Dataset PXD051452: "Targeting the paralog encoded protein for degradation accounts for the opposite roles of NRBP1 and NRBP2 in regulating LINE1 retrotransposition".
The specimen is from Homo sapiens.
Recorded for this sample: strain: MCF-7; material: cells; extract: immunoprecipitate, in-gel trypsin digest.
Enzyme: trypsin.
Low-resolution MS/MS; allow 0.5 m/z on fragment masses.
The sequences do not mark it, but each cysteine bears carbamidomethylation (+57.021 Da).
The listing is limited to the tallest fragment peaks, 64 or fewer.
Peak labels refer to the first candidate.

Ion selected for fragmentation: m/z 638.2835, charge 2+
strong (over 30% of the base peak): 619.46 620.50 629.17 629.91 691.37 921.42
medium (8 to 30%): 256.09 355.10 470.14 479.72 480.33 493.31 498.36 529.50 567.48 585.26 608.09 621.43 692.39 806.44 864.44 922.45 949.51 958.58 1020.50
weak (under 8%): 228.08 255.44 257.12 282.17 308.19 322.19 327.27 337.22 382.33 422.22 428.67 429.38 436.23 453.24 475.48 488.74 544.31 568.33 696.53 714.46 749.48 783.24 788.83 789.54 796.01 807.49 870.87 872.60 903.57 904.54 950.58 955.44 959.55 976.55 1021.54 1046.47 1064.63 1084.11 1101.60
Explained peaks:
y2 +FR 322.19
y3 +N 436.23
y4 +G 493.31
y6 +PT 691.37
y7 +D 806.44
y8 +D 921.42
y9 +V 1020.50
b2 +[Delta:H(2)C(2)]-DN 256.09
b3 +V 355.10
b4 +D 470.14
b5 +D 585.26
b7 +PT 783.24
b10 +GNF 1101.60
b4-NH3 453.24
a2 228.08
a3 327.27
p-H2O 2+ 629.17
y6 isotope 692.39
y7 isotope 807.49
y8 isotope 922.45
y9 isotope 1021.54
Possible sequences:
1. [Delta:H(2)C(2)]-DNVDDPTGNFR, 0.60
2. another sequence or form, 0.40
Precursor neutral mass: 1274.552 Da